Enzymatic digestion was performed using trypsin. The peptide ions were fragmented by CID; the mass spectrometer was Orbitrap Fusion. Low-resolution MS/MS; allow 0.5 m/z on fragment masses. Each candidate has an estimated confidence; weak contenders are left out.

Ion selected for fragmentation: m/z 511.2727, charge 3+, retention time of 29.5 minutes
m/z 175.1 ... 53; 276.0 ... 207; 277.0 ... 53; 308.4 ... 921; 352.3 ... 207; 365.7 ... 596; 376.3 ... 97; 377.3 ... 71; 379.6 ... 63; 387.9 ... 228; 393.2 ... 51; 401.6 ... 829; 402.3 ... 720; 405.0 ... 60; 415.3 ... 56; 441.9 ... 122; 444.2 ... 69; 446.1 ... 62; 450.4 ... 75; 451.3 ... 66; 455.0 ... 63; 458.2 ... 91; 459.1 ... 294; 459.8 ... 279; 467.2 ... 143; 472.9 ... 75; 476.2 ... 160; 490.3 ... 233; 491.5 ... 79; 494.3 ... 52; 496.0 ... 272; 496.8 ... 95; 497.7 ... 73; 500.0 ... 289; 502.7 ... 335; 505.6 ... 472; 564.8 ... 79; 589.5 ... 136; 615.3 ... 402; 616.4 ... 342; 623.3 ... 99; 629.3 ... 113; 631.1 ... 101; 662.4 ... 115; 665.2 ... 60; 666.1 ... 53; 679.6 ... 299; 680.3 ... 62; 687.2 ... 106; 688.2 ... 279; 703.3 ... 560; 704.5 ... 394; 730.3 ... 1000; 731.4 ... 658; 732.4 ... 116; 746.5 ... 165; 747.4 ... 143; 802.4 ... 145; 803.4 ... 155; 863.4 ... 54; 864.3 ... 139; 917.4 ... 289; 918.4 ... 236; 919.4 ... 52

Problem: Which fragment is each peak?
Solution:
175.1 y1
276.0 y2
308.4 y5^2
352.3 b4^2
365.7 y6^2
401.6 b5^2
405.0 y3
415.3 y7^2
459.1 b6^2
472.9 y8^2
505.6 precursor-18^3
615.3 y5
629.3 b9^2
679.6 b10^2
703.3 b4
730.3 y6
802.4 b5
917.4 b6

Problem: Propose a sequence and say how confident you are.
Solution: [+229.1629]-FPNDVDPIETR (very high)

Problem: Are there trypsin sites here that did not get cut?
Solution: No.

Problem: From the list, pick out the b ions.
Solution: b4, b5, b6, b9 and b10.

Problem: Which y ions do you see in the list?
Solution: y1, y2, y3, y5, y6, y7 and y8.

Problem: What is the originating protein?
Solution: Pyruvate dehydrogenase E1 component (aceE, P0AFG9), residues 5 to 15.